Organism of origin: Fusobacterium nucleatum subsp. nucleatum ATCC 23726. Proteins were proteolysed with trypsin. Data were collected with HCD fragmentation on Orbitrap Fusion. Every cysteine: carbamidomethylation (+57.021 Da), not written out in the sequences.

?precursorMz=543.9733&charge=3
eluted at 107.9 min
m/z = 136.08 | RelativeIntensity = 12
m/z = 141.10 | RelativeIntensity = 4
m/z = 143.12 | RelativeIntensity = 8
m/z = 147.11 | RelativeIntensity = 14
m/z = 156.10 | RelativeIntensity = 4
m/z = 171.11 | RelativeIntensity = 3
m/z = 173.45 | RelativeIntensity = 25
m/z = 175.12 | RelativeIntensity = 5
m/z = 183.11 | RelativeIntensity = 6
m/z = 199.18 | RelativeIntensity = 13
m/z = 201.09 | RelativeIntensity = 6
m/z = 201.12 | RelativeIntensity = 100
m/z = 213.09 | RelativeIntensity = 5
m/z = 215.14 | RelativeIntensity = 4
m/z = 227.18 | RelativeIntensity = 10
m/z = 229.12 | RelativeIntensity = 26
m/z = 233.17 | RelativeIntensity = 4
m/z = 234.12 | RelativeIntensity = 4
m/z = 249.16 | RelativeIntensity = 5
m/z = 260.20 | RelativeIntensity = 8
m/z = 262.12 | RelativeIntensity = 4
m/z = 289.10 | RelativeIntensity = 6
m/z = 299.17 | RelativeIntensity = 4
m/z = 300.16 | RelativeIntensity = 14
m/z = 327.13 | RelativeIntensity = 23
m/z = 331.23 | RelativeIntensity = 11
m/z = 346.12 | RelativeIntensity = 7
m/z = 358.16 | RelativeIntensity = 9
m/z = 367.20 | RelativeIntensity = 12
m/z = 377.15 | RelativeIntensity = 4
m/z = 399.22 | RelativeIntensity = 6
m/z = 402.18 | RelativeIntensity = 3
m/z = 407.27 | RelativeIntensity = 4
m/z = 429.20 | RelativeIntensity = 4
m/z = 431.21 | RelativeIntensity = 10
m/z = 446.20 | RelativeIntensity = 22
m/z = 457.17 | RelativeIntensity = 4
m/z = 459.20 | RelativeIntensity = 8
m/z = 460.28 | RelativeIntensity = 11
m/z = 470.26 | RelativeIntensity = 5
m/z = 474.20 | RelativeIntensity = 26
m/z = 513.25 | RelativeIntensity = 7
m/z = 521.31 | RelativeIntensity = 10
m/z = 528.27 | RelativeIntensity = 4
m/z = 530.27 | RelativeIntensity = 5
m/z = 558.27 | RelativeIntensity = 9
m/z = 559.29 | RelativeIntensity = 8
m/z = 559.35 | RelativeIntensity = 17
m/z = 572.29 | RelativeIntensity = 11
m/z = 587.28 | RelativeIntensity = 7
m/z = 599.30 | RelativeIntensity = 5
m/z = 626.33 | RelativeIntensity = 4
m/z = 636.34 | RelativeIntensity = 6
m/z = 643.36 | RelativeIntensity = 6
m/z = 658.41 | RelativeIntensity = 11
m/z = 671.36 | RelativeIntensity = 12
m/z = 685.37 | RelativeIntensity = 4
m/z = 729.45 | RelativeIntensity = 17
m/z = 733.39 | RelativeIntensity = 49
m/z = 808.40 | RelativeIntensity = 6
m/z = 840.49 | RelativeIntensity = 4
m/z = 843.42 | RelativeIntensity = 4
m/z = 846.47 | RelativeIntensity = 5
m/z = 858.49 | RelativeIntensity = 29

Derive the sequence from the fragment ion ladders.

The precursor, m/z 543.9733 with charge state 3+, has neutral mass 1628.898 Da.

y ladder from the C-terminus, baseline water + proton = 19.018:
y1 147.11: +128.09 = K
y2 260.20: +113.09 = L/I
y3 407.27: +147.07 = F
y4 521.31: +114.04 = N
y5 636.34: +115.03 = D
y6 733.39: +97.05 = P
y7 846.47: +113.08 = L/I
Intact peptide (MH+) less the final y ion: 783.44 = residues left unassigned

With a proton (1.007) as the starting point, the b ladder from the N-terminus reads:
b2 227.18: +226.17 = possibly L/I + L/I
b? 671.36: +444.18 = residues left unassigned

Between the cleavages of b 671.36 and y 846.47, by the precursor mass: 113.08 = L/I

Together the steps give [gap 226.17][gap 444.18]LLPDNFLK, with each open stretch written as its mass. Any L could be I.

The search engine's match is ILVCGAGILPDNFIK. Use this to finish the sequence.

226.17 = IL (calculated 226.168)
444.18 = VC(cam)GAG (calculated 444.179)
Whole peptide: calculated 1628.896 Da, measured 1628.898.

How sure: near certain
Peak labels: 147.11 y1, 199.18 a2, 227.18 b2, 260.20 y2, 289.10 internal CGA, 299.17 internal GAGI, 327.13 internal PDN, 346.12 internal CGAG, 367.20 y6 2+, 377.15 internal DNF, 407.27 y3, 474.20 internal PDNF, 521.31 y4, 587.28 internal PDNFI, 636.34 y5, 643.36 a7, 671.36 b7, 733.39 y6, 846.47 y7
Probably mixed in: DIEAVVEALK, 2+, precursor 543.81. Ions: 229.12 b2, 331.23 y3, 358.16 b3, 429.20 b4, 460.28 y4, 528.27 b5, 559.35 y5, 658.41 y6, 729.45 y7, 858.49 y8